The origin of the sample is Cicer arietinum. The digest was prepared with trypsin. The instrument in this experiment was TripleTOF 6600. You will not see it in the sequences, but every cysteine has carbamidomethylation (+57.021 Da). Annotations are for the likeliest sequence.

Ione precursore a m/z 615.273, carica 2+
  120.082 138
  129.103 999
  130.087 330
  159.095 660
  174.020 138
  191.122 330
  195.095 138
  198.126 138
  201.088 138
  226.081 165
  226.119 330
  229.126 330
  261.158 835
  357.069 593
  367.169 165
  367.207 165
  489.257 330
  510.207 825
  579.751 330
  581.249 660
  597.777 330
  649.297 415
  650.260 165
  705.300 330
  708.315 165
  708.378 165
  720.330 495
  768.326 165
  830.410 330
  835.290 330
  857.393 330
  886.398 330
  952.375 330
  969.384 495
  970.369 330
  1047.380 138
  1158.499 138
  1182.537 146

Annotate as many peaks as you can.
261.158  y2
489.257  y4
649.297  y5
720.330  y6
857.393  y7
1158.499  y9
579.751  y9++
510.207  b4
581.249  b5
969.384  b8
129.103  y1-H2O
130.087  y1-NH3

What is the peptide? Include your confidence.
#1 ADWHACLDNK	very strong

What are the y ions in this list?
y2, y4, y5, y6, y7 and y9.

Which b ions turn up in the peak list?
b4, b5 and b8.

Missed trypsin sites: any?
No missed sites.